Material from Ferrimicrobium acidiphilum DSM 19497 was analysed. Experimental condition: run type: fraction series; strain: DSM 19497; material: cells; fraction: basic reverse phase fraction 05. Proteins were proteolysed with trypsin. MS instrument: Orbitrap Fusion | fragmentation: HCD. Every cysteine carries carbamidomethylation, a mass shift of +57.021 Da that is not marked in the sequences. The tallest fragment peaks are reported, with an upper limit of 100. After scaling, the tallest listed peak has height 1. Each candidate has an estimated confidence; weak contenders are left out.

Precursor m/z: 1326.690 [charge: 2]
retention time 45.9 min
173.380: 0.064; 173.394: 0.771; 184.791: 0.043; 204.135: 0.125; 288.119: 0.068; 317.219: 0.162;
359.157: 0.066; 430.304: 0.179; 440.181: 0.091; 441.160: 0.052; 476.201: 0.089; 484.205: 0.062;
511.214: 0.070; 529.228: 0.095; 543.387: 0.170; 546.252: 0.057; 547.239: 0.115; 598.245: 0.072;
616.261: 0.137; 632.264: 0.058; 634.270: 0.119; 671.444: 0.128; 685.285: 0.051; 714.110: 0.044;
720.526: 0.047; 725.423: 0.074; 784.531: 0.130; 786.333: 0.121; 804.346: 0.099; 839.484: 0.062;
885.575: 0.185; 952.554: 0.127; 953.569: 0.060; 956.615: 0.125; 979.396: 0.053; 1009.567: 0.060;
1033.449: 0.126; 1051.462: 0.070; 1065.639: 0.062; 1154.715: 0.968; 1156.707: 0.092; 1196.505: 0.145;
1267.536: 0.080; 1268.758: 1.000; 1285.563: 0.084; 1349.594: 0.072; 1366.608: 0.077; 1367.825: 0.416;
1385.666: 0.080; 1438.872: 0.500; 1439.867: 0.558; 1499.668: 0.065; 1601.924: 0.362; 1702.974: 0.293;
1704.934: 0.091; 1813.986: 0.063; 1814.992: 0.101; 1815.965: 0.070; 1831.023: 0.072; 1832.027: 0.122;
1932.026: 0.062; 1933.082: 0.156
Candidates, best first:
* STSEAASSTQTYAVNPTATLQLLLGK, 0.99
Elemental formula: C114H190N30O42
Backbone bonds with an ion: 18 of 25
Source protein: Lipoprotein LprG (FEAC_11590, A0A0D8FUR9)
Species: Ferrimicrobium acidiphilum
Neutral mass: 2651.365 Da
Order not fixed by the main ion series: S1-A5, S8-T9, P16-T17, G25-K26
Peak identities: {"y_2": 204.135, "SEA internal": 288.119, "y_3": 317.219, "SEAA internal": 359.157, "y_4": 430.304, "b_5": 476.201, "b_6-H2O": 529.228, "y_5": 543.387, "b_6": 547.239, "b_7-H2O": 616.261, "b_7": 634.270, "y_6": 671.444, "y_7": 784.531, "b_9-H2O": 804.346, "y_8": 885.575, "y_9": 956.615, "b_11-H2O": 1033.449, "b_11": 1051.462, "y_11": 1154.715, "b_12-H2O": 1196.505, "b_13-H2O": 1267.536, "y_12": 1268.758, "b_13": 1285.563, "b_14-H2O": 1366.608, "y_13": 1367.825, "y_14": 1438.872, "y_14 iso1": 1439.867, "y_15": 1601.924, "y_16": 1702.974, "y_17-NH3": 1813.986, "y_17-NH3 iso1": 1814.992, "y_17": 1831.023, "y_17 iso1": 1832.027}